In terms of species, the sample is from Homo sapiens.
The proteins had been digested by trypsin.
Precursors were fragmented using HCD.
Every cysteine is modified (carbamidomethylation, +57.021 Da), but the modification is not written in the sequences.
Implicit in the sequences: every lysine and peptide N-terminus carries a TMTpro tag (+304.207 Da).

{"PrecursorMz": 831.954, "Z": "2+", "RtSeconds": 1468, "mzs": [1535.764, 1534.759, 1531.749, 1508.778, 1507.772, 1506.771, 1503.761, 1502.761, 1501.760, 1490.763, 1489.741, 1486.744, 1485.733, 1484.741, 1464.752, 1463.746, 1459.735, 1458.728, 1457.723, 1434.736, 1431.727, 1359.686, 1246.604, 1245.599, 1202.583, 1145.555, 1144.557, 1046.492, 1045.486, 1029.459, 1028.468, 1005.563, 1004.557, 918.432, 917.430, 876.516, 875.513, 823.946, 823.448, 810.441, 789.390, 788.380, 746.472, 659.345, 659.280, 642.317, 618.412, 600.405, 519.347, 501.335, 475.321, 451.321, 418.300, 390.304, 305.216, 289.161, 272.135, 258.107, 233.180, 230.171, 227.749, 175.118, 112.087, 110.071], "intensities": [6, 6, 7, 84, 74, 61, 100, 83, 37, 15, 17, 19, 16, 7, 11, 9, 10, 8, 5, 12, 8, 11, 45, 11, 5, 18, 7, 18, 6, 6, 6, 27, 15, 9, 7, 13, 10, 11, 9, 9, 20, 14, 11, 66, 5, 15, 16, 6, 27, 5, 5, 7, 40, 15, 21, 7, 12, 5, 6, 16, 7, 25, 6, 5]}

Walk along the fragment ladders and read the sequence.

Neutral mass 1661.893 Da (precursor m/z 831.954, 2+).

Stepping through the y ions from the C-terminus, beginning from water plus a proton (19.018):
y1 175.118: +156.100 = R
y2 289.161: +114.043 = N
y? 659.345: +370.184 = a stretch that the mass alone does not identify
y? 788.380: +129.035 = E
y? 917.430: +129.050 = E
y? 1045.486: +128.056 = Q
y? 1144.557: +99.071 = V
y? 1245.599: +101.042 = T
Between the last y ion and the whole peptide (MH+): 417.30 = L/I with the terminal +304.21

Beginning at a proton (1.007), read the b ions from the N-terminus:
b1 418.300: +417.293 = L/I with the terminal +304.21
b2 519.347: +101.047 = T
b3 618.412: +99.065 = V
b4 746.472: +128.060 = Q
b5 875.513: +129.041 = E
b6 1004.557: +129.044 = E

So far the sequence reads LTVQEE[370.184]NR, with masses in place of the unread parts. Any L could be I.

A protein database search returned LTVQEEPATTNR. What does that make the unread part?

PATT weighs 370.185, for the gap of 370.184.
The whole peptide comes to 1661.891 Da, against 1661.893 measured.

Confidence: 0.99
Explained peaks:
y1: 175.118
y2: 289.161
y6: 659.345
y7: 788.380
y8: 917.430
y9: 1045.486
y10: 1144.557
y11: 1245.599
b1: 418.300
b2: 519.347
b3: 618.412
b4: 746.472
b5: 875.513
b6: 1004.557
y2-NH3: 272.135
y6-NH3: 642.317
y9-NH3: 1028.468
b2-H2O: 501.335
b3-H2O: 600.405
a1: 390.304
imm. R-NH3: 112.087
tag ion: 305.216